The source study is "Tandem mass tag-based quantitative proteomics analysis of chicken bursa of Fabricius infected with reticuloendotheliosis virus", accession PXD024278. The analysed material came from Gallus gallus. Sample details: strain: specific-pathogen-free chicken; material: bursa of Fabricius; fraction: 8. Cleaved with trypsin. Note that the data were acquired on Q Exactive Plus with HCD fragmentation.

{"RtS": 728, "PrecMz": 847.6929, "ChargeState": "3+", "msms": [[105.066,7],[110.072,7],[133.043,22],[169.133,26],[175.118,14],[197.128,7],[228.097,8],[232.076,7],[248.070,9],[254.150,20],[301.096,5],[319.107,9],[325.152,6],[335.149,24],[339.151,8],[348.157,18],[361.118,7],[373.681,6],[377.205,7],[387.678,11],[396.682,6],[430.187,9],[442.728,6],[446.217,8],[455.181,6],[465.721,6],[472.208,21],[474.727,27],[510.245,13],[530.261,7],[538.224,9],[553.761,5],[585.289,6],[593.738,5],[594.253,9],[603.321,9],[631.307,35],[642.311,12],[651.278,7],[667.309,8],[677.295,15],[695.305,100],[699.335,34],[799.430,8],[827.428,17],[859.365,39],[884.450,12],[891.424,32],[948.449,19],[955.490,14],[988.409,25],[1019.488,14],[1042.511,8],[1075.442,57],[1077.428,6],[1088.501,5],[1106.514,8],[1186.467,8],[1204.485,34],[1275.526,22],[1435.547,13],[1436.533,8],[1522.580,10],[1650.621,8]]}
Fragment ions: 110.072: immonium H | 133.043: immonium C(cam) | 169.133: int(PV-28) | 175.118: y1 | 197.128: int(PV) | 228.097: y3-17(2+) | 232.076: int(C[Carbamidomethyl]A) | 248.070: int(SC[Carbamidomethyl]) | 254.150: int(PVG) | 301.096: int(C[Carbamidomethyl]GT-18) | 319.107: int(C[Carbamidomethyl]GT) | 335.149: y2 | 361.118: int(C[Carbamidomethyl]AE) | 377.205: b1 | 430.187: y7(2+) | 455.181: y3-17 | 472.208: y3 | 530.261: b3-64 | 538.224: y9(2+) | 585.289: y4 | 593.738: y10-18(2+) | 594.253: b3 | 631.307: b4-64 | 642.311: y5 | 667.309: a4 | 677.295: b4-18 | 695.305: b4 | 699.335: y6 | 827.428: b6-64 | 859.365: y7 | 884.450: b7-64 | 891.424: b6 | 948.449: b7 | 955.490: b8-64 | 988.409: y8 | 1019.488: b8 | 1042.511: b9-64 | 1075.442: y9 | 1088.501: b9-18 | 1106.514: b9 | 1186.467: y10-18 | 1204.485: y10 | 1275.526: y11 | 1435.547: y12 | 1522.580: y13
Possible identities:
- [TMT6plex]-M[Oxidation]C[Carbamidomethyl]GTPVGASC[Carbamidomethyl]AESEC[Carbamidomethyl]GGLHC[Carbamidomethyl]R (confidence 99%)
Elemental formula: C95[13C]4H162N31[15N]O36S5 | Monoisotopic mass: 2540.0538 Da | Explained intensity: 82% | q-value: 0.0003 | From protein: Laminin subunit beta-1 (LAMB1, A0A8V0Y380) | Location: 1396-1416 | Protein's organism: Gallus gallus | Order not fixed by the main ion series: C2-G3, P5-V6